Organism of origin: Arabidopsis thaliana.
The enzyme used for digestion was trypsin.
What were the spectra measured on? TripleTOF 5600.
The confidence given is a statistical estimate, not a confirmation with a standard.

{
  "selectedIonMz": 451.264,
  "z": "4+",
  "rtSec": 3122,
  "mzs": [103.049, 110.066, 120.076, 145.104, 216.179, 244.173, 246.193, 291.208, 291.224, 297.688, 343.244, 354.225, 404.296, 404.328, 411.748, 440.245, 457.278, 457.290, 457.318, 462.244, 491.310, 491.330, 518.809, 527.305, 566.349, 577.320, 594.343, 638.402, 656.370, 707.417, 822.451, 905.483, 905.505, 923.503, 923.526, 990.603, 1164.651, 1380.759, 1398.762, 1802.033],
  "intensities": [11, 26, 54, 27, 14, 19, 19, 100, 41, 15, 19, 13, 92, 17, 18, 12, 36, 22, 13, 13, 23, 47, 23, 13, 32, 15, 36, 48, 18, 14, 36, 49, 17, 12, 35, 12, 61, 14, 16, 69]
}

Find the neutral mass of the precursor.
The neutral mass is 1801.027 Da, from (m/z − 1.00728) × 4.

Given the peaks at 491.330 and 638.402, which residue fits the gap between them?
A gap of 147.072 fits phenylalanine (F), residue mass 147.068.

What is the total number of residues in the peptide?
Its length is 13 residues.

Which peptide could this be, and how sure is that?
(+144.10)-VVNHLDTIQFSIK(+144.10)
Conf.: secure

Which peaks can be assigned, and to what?
216.18 is a1, 343.24 is b2, 354.23 is b5^2, 404.30 is y2, 457.29 is b3, 491.33 is y3, 518.81 is b8^2, 566.35 is a4, 577.32 is b4-NH3, 594.34 is b4, 638.40 is y4, 656.37 is b10^2, 822.45 is b6, 905.51 is b7-H2O, 923.50 is b7, 1164.65 is b9, 1380.76 is b11-H2O, 1398.76 is b11, 1802.03 is prec

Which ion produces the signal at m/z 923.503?
m/z 923.503 is identified as b7, representing the first 7 residues (VVNHLDT), charge 1+.

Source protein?
Novel plant SNARE 13 (NPSN13, Q9LRP1), residues 187 to 199 (other genes whose proteins hold it: 1).

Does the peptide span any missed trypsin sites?
None were missed.

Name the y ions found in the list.
y2, y3 and y4.